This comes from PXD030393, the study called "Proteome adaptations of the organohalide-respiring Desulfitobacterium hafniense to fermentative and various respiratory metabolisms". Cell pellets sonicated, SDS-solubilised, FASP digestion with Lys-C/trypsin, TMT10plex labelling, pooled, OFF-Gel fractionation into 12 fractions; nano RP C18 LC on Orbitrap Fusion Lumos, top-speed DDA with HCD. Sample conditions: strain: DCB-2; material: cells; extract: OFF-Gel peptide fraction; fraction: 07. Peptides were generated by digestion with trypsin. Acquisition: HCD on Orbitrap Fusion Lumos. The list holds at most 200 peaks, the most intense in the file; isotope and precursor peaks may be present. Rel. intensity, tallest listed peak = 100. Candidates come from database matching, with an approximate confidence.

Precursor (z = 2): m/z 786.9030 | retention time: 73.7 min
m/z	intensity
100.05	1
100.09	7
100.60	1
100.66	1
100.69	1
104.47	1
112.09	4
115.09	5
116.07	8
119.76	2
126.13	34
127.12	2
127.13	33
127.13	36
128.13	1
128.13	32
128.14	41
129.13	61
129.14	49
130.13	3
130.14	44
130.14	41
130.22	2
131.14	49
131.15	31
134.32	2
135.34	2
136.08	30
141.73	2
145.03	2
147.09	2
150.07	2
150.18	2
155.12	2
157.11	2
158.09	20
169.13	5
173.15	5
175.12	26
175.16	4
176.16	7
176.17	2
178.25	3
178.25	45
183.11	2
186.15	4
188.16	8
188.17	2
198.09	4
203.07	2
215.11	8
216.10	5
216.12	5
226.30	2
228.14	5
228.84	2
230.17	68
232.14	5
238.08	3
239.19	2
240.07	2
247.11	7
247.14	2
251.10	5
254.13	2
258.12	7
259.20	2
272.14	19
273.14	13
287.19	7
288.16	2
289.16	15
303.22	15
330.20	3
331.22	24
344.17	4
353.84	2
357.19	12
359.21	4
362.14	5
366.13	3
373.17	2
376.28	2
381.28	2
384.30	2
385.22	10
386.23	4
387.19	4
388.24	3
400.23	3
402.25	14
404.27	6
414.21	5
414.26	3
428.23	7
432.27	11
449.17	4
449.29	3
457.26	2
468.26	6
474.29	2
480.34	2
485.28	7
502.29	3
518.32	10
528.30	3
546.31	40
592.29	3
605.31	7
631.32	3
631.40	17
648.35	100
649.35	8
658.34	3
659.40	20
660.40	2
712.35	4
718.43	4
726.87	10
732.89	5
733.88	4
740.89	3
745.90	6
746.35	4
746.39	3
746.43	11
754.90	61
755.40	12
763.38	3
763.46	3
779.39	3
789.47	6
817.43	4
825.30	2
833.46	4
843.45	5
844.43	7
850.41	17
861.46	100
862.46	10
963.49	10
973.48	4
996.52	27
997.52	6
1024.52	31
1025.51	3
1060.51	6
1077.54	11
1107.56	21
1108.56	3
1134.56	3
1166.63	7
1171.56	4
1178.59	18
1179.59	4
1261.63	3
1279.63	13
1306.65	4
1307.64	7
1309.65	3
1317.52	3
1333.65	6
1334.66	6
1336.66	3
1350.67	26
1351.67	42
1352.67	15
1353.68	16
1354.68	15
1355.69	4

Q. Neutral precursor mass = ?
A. 1571.791 Da = 2 × (m/z − 1.00728).

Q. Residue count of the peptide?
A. Residue count: 12.

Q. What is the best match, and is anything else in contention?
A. {"(+229.16)-TTNLSDYM(+15.99)IGGR": 0.99}

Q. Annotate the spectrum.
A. 175.12 is y1, 232.14 is y2, 289.16 is y3, 402.25 is y4, 712.35 is y6, 331.22 is b1, 432.27 is b2, 546.31 is b3, 659.40 is b4, 746.43 is b5, 861.46 is b6, 1024.52 is b7, 1171.56 is b8, 157.11 is y1-H2O, 158.09 is y1-NH3, 215.11 is y2-NH3, 272.14 is y3-NH3, 385.22 is y4-NH3, 485.28 is y5-CH4SO, 648.35 is y6-CH4SO, 763.38 is y7-CH4SO, 850.41 is y8-CH4SO, 963.49 is y9-CH4SO, 1077.54 is y10-CH4SO, 1178.59 is y11-CH4SO, 414.26 is b2-H2O, 528.30 is b3-H2O, 843.45 is b6-H2O, 844.43 is b6-NH3, 1107.56 is b8-CH4SO, 303.22 is a1, 404.27 is a2, 518.32 is a3, 631.40 is a4, 718.43 is a5, 833.46 is a6, 996.52 is a7, 754.90 is p-CH4SO^2, 228.14 is internal-IGG, 366.13 is internal-SDY, 112.09 is imm(R-NH3), 136.08 is imm(Y), 230.17 is tag ion, 126.13 is tag reporter, 127.12 is tag reporter, 127.13 is tag reporter, 127.13 is tag reporter, 128.13 is tag reporter, 128.13 is tag reporter, 128.14 is tag reporter, 129.13 is tag reporter, 129.14 is tag reporter, 130.13 is tag reporter, 130.14 is tag reporter, 130.14 is tag reporter, 131.14 is tag reporter, 131.15 is tag reporter, 649.35 is y6-CH4SO+i, 660.40 is b4+i, 755.40 is p-CH4SO^2+i, 862.46 is b6+i, 997.52 is a7+i, 1108.56 is b8-CH4SO+i, 1179.59 is y11-CH4SO+i

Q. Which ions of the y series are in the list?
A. y1, y2, y3, y4 and y6.